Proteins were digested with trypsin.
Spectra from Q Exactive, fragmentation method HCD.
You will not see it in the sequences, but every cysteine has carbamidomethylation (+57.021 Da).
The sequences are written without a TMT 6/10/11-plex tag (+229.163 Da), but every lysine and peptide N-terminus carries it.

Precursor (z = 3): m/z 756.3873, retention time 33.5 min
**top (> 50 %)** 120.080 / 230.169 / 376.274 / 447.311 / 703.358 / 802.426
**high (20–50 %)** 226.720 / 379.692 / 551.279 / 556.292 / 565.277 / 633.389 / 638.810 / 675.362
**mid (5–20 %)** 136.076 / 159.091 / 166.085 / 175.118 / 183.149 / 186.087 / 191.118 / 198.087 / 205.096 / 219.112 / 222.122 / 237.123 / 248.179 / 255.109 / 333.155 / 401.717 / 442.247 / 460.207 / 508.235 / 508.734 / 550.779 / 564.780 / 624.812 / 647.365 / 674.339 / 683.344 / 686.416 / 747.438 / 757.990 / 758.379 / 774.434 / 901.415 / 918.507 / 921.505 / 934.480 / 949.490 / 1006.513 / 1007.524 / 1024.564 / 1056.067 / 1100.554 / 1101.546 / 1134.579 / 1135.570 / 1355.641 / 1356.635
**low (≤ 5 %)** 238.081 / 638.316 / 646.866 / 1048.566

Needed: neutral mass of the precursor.
M = (m/z − 1.00728) × 3 = 2266.140 Da.

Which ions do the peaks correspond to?
m/z 376.274: y1
m/z 447.311: y2
m/z 633.389: y3
m/z 747.438: y4
m/z 442.247: b2
m/z 556.292: b3
m/z 703.358: b4
m/z 802.426: b5
m/z 949.490: b6
m/z 1006.513: b7
m/z 1134.579: b8
m/z 675.362: a4
m/z 774.434: a5
m/z 921.505: a6
m/z 186.087: internal GQ
m/z 205.096: internal FG
m/z 333.155: internal FGQ
m/z 120.080: imm F
m/z 159.091: imm W
m/z 230.169: tag ion
m/z 1007.524: b7 isotope
m/z 1135.570: b8 isotope

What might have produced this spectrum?
PDNFVFGQSGAGNNWAK [99%]